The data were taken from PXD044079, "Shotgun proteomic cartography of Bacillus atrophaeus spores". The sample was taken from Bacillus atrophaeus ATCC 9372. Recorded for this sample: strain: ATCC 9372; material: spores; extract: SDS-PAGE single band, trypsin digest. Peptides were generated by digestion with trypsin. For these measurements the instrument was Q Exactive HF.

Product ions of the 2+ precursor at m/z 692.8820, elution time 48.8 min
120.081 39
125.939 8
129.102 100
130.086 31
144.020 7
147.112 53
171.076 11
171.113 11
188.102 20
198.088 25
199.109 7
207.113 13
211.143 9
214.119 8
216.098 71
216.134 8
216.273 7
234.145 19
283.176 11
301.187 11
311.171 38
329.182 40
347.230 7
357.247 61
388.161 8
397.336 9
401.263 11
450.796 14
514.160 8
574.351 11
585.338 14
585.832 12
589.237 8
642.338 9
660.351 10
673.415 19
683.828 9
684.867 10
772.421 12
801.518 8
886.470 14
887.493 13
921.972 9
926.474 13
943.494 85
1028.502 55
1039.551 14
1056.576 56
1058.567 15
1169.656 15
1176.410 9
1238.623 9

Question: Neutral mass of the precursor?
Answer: 1383.749 Da, i.e. (m/z − 1.00728) × 2.

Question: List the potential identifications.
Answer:
1) NTILGNGSRDPLK (prob. 99%)

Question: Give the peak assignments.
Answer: y1 = 147.11; y3 = 357.25; y7 = 772.42; y8 = 886.47; y9 = 943.49; y10 = 1056.58; y11 = 1169.66; y11^2 = 585.34; b2 = 216.10; b3 = 329.18; b10 = 1028.50; y1-18 = 129.10; y1-17 = 130.09; y9-17 = 926.47; y10-17 = 1039.55; b2-18 = 198.09; b3-18 = 311.17; a2 = 188.10; a3 = 301.19; int(LG) = 171.11; int(PL) = 211.14

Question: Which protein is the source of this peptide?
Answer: Bacteriocin-associated integral membrane protein (BATR1942_20270, A0ABM5M486), residues 563 to 575.

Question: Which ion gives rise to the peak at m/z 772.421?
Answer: The peak at m/z 772.421 is y7: the last 7 residues (GSRDPLK), charge 1+.